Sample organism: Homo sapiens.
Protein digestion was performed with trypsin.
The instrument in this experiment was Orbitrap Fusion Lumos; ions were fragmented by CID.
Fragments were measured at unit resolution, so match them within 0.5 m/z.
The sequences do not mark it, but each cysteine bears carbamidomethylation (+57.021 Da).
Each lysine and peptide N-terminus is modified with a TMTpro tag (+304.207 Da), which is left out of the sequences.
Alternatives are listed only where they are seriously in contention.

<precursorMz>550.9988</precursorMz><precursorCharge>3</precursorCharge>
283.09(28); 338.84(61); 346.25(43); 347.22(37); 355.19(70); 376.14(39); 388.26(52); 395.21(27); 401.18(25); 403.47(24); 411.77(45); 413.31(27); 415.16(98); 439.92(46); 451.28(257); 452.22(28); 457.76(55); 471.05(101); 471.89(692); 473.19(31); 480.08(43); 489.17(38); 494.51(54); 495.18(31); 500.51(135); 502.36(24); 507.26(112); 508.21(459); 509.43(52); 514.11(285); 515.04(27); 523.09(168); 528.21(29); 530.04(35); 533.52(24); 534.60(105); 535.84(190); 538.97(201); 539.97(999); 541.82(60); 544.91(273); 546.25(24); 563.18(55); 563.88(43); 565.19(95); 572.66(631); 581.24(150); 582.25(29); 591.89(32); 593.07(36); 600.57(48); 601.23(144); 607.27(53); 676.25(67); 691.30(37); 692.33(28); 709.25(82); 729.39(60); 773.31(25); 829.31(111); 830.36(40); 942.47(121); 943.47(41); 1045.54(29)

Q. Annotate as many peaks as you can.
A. y1 +K at 451.28, y5 at 829.31, y5^2 at 415.16, y6 +L at 942.47, y6^2 at 471.89, y7^2 +L at 528.21, b4 at 709.25, b9^2 at 601.23, b4-18 at 691.30, precursor-18^3 at 544.91, y5 isotope at 830.36, y6 isotope at 943.47

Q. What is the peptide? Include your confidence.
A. FSGLLHGSPK (high, 95%)

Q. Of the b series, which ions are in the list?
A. b4 and b9.

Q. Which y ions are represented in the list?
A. y1, y5, y6 and y7.

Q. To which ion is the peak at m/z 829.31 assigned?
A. The peak at m/z 829.31 is assigned to y5, which represents the last 5 residues (HGSPK), charge 1+.